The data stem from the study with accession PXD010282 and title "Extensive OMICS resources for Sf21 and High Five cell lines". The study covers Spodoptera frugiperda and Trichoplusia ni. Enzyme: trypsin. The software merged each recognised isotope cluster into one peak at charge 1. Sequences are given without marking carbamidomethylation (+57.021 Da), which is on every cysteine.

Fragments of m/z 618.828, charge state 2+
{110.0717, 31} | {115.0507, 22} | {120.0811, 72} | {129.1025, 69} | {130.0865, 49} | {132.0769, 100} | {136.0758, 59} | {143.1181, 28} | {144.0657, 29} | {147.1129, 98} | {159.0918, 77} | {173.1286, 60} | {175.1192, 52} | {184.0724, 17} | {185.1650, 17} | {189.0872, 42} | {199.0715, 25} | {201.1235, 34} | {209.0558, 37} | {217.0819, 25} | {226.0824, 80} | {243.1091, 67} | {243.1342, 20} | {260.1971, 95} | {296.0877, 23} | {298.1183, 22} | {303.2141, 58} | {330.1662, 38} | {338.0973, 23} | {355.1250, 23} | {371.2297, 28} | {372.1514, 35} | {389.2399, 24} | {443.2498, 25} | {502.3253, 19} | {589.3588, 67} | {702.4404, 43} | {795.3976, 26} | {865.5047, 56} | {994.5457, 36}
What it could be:
#1 NQEYLSLEIK (near certain)
Modified residues: none
Molecular formula: C55H89N13O19
Calculated monoisotopic mass: 1235.6398 Da
Explained intensity: 59%
Precursor neutral mass: 1235.641 Da
Residues whose order the peaks leave open: N1-Q2
Peak annotations: 147.1129: y1 +K, 260.1971: y2 +I, 389.2399: y3 +E, 502.3253: y4 +L, 589.3588: y5 +S, 702.4404: y6 +L, 865.5047: y7 +Y, 994.5457: y8 +E, 243.1091: b2 +NQ, 372.1514: b3 +E, 129.1025: y1-H2O, 130.0865: y1-NH3, 371.2297: y3-H2O, 226.0824: b2-NH3, 355.1250: b3-NH3, 173.1286: internal-LS-CO, 201.1235: internal-LS, 243.1342: internal-LE, 330.1662: internal-SLE, 443.2498: internal-LSLE, 136.0758: Imm-Y